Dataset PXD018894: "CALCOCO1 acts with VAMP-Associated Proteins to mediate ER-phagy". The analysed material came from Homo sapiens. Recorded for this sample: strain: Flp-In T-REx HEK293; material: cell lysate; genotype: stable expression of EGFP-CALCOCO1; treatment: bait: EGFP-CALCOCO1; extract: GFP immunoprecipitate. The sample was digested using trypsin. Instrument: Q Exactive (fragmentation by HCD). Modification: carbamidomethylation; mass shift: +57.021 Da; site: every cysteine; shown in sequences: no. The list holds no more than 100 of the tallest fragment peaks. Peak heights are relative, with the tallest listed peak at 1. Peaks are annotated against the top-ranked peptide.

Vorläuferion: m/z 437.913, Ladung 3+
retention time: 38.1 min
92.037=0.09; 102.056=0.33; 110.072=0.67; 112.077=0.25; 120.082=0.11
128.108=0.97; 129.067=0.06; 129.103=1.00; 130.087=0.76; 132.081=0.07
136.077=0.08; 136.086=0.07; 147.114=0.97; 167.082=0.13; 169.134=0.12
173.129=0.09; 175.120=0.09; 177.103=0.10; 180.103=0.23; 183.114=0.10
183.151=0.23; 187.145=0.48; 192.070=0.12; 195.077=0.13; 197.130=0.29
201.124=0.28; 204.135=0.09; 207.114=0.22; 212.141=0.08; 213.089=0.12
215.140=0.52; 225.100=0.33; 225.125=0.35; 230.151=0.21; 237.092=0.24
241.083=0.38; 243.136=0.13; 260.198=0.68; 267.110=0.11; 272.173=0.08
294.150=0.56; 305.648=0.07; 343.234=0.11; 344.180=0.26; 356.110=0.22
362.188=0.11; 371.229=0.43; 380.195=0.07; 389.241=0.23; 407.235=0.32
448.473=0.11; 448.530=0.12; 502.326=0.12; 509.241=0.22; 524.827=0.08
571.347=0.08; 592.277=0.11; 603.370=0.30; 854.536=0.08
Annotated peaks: 147.11 y1 +K | 260.20 y2 +L | 389.24 y3 +E | 502.33 y4 +I | 603.37 y5 +T | 243.14 b2 +(+42.01)-LS | 380.20 b3 +H | 509.24 b4 +E | 305.65 b5^2 +T | 129.10 y1-H2O | 130.09 y1-NH3 | 371.23 y3-H2O | 225.13 b2-H2O | 362.19 b3-H2O | 592.28 b5-H2O | 128.11 a1 | 215.14 a2 | 173.13 TV-CO internal | 183.11 TV-H2O internal | 201.12 TV internal | 225.10 SH internal | 267.11 HE internal | 102.06 Imm-E | 110.07 Imm-H
Best candidate: (+42.01)-LSHETVTIELK - very likely, 85%; or something unlisted - long shot, 15%
Mods: acetylation on the N-terminus
Elemental formula: C58H98N14O20
Monoisotopic mass: 1310.7082 Da
From protein: Small nuclear ribonucleoprotein Sm D1 (SNRPD1, P62314)
Protein positions: 10-20
Neutral mass: 1310.717 Da